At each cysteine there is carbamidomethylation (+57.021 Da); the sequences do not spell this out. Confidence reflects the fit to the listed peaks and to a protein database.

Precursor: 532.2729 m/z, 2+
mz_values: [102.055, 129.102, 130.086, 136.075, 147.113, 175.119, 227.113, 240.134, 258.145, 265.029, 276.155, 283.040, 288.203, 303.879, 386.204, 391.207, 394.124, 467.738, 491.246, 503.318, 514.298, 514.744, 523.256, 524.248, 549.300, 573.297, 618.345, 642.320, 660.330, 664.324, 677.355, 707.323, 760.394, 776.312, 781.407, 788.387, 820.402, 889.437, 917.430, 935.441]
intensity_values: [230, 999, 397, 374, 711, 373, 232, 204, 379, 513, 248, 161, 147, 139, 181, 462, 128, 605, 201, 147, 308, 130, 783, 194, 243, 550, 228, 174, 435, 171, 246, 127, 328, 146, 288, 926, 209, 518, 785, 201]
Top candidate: SRLSESQEK
How sure: very high, 99%
Chemical formula: C42H74N14O18 | Monoisotopic mass: 1062.5306 Da | Mass error: +0.7 ppm | Share of listed intensity explained: 55% | Bonds covered: 6 of 8 | Observed mass: 1062.531 Da | Residues the ladder does not order: S1-R2, S4-E5
Peak annotations: 102.055: Imm-E | 129.102: y1-H2O | 130.086: y1-NH3 | 147.113: y1 | 227.113: b2-NH3 | 258.145: y2-H2O | 276.155: y2 | 386.204: y3-H2O | 491.246: y4 | 573.297: b5 | 642.320: b6-H2O | 660.330: b6 | 707.323: y6 | 760.394: a7 | 788.387: b7 | 820.402: y7 | 889.437: a8 | 917.430: b8

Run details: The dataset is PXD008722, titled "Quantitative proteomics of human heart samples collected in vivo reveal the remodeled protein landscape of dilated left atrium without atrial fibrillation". Species: Homo sapiens. Digestion: trypsin. Setup: Q Exactive, HCD.